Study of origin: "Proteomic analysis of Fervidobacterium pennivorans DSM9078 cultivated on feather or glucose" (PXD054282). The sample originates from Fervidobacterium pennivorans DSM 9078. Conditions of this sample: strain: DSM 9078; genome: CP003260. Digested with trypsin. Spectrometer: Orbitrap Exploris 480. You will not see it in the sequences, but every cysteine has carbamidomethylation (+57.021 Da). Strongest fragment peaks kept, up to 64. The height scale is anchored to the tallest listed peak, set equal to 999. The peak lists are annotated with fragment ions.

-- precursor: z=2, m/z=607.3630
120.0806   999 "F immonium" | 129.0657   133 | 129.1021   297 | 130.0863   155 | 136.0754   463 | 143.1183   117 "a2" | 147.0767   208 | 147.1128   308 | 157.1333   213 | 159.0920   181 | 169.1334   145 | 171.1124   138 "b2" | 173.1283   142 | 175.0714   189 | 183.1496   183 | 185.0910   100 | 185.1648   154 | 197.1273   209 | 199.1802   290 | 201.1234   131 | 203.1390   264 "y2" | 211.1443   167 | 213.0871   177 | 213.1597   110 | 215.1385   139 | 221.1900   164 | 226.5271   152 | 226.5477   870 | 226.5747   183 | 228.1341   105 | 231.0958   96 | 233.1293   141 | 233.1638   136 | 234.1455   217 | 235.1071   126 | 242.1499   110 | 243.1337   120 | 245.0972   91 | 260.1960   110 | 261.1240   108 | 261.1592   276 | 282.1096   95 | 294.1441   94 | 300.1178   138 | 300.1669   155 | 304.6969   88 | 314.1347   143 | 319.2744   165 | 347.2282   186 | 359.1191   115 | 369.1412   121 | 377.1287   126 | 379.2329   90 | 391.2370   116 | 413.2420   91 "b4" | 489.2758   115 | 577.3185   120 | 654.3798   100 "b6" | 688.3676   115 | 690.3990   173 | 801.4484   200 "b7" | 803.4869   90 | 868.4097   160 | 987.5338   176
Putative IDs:
1. LGIEIQFPIIA (prob. 75%)
2. another sequence or form (prob. 25%)
Measured neutral mass: 1212.711 Da